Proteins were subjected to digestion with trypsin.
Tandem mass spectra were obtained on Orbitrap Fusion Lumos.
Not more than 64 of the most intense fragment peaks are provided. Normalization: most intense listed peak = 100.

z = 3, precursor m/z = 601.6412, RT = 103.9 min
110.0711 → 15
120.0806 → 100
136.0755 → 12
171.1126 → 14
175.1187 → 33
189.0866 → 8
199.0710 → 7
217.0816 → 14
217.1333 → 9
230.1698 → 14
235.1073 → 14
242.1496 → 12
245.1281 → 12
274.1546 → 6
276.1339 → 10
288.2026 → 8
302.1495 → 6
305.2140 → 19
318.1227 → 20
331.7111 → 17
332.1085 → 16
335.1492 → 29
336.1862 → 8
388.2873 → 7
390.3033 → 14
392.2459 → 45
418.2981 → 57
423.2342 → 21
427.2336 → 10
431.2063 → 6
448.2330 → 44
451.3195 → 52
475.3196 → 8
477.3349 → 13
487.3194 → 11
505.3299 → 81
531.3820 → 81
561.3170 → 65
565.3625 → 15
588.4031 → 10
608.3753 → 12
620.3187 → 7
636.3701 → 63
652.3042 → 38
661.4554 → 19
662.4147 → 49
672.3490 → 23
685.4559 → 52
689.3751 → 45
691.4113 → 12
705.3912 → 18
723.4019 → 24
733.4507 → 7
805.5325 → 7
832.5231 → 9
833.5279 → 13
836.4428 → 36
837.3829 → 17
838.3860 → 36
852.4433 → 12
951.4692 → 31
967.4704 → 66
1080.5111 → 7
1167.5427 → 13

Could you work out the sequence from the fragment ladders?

Precursor m/z = 601.6412, charge = 3+, neutral mass = 1801.902 Da.

y series from the C-terminal end, starting value H2O + H+ (19.018):
y1 175.1187: +156.1009 = R
y2 335.1492: +160.0305 = C(+57.02)
y3 448.2330: +113.0838 = L/I
y4 561.3170: +113.0840 = L/I
y5 689.3751: +128.0581 = Q
y6 836.4428: +147.0677 = F
y7 951.4692: +115.0264 = D
y8 1080.5111: +129.0419 = E
y9 1167.5427: +87.0316 = S
Intact peptide (MH+) less the final y ion: 635.37 = unidentified residues

Beginning at a proton (1.007), read the b ions from the N-terminus:
b1 392.2459: +391.2386 = S with the terminal +304.21
b2 505.3299: +113.0840 = L/I
b3 636.3701: +131.0402 = M
b4 723.4019: +87.0318 = S
b5 852.4433: +129.0414 = E
b6 967.4704: +115.0271 = D

[+304.2071]-SLMSEDFQLLC[+57.0215]R, calculated mass 1801.903 Da, is the peptide that was matched. The mass differences alone cannot distinguish L from I.

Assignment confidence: 0.99
Ions assigned: immonium F at 120.08, b2 at 505.33, b6 at 967.47, y4 at 561.32, b3 at 636.37, y5 at 689.38, b1 at 392.25, y3 at 448.23, y6 at 836.44, y1 at 175.12, y7 at 951.47, y2 at 335.15, b4 at 723.40, y5-NH3 at 672.35, y2-NH3 at 318.12, cleaved tag at 305.21, b4-H2O at 705.39, internal-SED at 332.11, internal-SE at 217.08, a2 at 477.33, y9 at 1167.54, b5 at 852.44, a3 at 608.38, internal-QL at 242.15, b2-H2O at 487.32, internal-FQ at 276.13, internal-SE-CO at 189.09, internal-SE-H2O at 199.07, y8 at 1080.51, y3-NH3 at 431.21